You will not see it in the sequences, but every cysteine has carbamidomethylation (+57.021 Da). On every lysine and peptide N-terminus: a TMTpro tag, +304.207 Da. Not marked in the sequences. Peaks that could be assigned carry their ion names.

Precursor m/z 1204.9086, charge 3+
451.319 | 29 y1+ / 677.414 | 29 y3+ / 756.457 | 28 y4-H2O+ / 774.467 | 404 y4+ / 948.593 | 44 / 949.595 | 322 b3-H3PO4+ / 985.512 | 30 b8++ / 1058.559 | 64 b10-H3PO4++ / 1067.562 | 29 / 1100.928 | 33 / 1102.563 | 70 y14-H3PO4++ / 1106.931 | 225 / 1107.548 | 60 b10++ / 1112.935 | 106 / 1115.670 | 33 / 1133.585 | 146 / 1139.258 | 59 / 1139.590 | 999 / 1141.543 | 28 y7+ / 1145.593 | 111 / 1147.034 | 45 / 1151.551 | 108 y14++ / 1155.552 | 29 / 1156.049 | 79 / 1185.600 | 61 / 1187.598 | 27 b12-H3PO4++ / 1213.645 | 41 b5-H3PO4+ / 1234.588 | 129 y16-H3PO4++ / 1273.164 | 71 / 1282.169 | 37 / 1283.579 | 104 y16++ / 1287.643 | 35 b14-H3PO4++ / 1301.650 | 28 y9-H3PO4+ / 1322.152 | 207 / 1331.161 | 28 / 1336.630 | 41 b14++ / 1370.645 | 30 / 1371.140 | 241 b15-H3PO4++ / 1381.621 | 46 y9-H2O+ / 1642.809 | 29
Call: EKT[+79.9663]PS[+79.9663]PKEEDEEAES[+79.9663]PPEK [0.98]
Modifications: phosphorylation on T3, phosphorylation on S5 and phosphorylation on S15; Mass error: -1.1 ppm; Matched intensity: 44%; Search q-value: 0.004; From protein: Nuclear ubiquitous casein and cyclin-dependent kinase substrate 1 (Nucks1, Q80XU3); Position in protein: 200-218; Taxon: Mus musculus; Observed mass: 3611.704 Da; Order not shown by the fragments: E1-T3, P4-S5, P6-E8, E9-D10, A13-E14, P17-E18

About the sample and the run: Organism of origin: Mus musculus. Experimental condition: material: bone marrow-derived macrophages. Digested with trypsin. Note that the data were acquired on Orbitrap Eclipse with CID fragmentation.